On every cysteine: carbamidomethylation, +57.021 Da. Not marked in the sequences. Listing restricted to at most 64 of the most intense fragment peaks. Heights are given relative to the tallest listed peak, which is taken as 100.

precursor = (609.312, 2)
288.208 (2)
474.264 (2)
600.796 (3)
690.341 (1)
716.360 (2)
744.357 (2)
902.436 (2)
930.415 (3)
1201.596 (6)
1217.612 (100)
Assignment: RLEESEGELR - 0.90
Modified residues: none; Formula: C49H84N16O20; Intensity explained: 94%; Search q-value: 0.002; Protein's organism: Mus musculus; Residues the ladder does not order: R1-E4, S5-E6, G7-E8, L9-R10
Peak annotations:
288.208  y2
474.264  y4
600.796  precursor-NH3^2
690.341  y6
716.360  a6
744.357  b6
930.415  b8
1217.612  precursor

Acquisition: The sample comes from Mus musculus. Conditions of this sample: material: bone marrow myeloma cells; treatment: immunoprecipitation with anti-YBX1 antibody; extract: YBX1 immunoprecipitate, in-gel trypsin digest. The digestion used trypsin. Instrument: Q Exactive HF; fragmentation: CID.